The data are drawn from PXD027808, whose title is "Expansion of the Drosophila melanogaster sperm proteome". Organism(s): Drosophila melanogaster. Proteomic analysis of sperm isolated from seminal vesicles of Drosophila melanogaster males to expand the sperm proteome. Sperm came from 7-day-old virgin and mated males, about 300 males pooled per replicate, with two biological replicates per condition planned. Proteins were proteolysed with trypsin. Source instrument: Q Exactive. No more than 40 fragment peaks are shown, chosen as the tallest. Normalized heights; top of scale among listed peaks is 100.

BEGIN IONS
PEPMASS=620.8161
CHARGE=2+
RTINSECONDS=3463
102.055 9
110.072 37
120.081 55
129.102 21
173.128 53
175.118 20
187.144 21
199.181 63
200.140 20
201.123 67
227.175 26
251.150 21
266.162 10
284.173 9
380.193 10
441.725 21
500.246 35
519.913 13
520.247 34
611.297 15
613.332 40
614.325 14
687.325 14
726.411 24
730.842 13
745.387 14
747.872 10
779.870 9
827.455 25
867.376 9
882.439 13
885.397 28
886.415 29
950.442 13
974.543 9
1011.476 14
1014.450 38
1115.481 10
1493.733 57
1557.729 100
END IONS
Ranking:
1) LLEGTM[Oxidation]YELR - 90%
Modified residues: oxidation on M6; Molecular formula: C54H89N13O18S; Share of listed intensity explained: 18%; Species: Drosophila melanogaster; Measured neutral mass: 1239.618 Da; Stretches of unproven order: G4-L9
Interpreted peaks:
102.055  imm E
175.118  y1
199.181  a2
227.175  b2
885.397  y7
1014.450  y8
Another precursor seems to contribute: IHEM[Oxidation]QETFTILSEHK (3+, m/z 620.31): b2 251.150, y2 284.173, b3 380.193, y4 500.246, y5 613.332, y6 726.411